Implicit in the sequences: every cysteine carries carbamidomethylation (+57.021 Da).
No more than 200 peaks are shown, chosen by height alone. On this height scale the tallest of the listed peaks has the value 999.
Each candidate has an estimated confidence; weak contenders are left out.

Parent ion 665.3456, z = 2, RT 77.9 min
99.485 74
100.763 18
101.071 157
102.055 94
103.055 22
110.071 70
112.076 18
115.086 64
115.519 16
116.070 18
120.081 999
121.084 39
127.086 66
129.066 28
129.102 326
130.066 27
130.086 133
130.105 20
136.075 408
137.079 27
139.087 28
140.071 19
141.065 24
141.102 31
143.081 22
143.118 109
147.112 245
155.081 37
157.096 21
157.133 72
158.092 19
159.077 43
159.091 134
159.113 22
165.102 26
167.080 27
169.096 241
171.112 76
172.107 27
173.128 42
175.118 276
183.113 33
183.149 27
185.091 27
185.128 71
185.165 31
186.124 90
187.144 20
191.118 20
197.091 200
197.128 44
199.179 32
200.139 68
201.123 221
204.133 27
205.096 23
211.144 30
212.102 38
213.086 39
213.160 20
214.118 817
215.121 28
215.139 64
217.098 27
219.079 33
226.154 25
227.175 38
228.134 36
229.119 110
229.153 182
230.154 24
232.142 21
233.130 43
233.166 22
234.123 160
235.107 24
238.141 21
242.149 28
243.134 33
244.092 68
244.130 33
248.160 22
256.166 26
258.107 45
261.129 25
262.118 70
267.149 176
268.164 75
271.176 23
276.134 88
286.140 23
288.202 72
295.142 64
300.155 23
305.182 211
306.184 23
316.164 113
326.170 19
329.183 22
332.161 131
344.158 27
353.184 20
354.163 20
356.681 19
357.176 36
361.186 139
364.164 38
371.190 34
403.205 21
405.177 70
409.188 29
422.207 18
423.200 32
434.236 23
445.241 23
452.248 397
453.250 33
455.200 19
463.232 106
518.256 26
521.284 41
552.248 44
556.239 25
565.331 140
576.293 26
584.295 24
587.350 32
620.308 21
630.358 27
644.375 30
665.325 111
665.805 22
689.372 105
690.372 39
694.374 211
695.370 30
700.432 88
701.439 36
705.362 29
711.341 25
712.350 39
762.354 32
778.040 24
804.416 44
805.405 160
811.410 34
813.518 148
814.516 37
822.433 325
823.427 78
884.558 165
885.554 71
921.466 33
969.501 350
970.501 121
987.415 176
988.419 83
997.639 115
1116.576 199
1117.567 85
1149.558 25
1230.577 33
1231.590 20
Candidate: VNFFQEIFGTK (near certain, 99%)
Modifications: none
Elemental formula: C64H92N14O17
Calculated mass: 1328.6765 Da
Mass error: +0.1 ppm
Backbone bonds with an ion: 9 of 10
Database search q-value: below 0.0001
Protein match: Uncharacterized protein (PTTT1_LOCUS31203, A0A8J9SA88)
Position in protein: 154-164
Measured neutral mass: 1328.677 Da
Assigned peaks: 101.071 is Imm-Q; 102.055 is Imm-E; 120.081 is Imm-F; 121.084 is Imm-F M+1; 129.102 is y1-H2O; 130.086 is y1-NH3; 130.105 is y1-H2O M+1; 141.065 is int. GT-H2O; 147.112 is y1; 159.077 is int. GT; 186.124 is a2; 197.091 is b2-NH3; 205.096 is int. FG; 214.118 is b2; 215.121 is b2 M+1; 215.139 is int. EI-CO; 234.123 is int. NF-CO; 243.134 is int. EI; 248.160 is y2; 258.107 is int. QE; 262.118 is int. NF; 267.149 is int. FF-CO; 276.134 is int. FQ; 295.142 is int. FF; 305.182 is y3; 306.184 is y3 M+1; 344.158 is b3-NH3; 361.186 is b3; 371.190 is int. QEI; 403.205 is y7-NH3^2; 405.177 is int. FQE; 409.188 is int. NFF; 423.200 is int. FFQ; 434.236 is y4-H2O; 452.248 is y4; 453.250 is y4 M+1; 518.256 is int. FQEI; 552.248 is int. FFQE; 565.331 is y5; 694.374 is y6; 695.370 is y6 M+1; 804.416 is y7-H2O; 805.405 is y7-NH3; 822.433 is y7; 969.501 is y8; 970.501 is y8 M+1; 1116.576 is y9

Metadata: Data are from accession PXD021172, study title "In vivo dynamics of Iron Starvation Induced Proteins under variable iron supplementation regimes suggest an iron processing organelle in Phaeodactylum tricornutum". Organism of origin: Phaeodactylum tricornutum. Sample conditions: material: cells. Proteins were digested with trypsin. Instrument = Q Exactive Plus.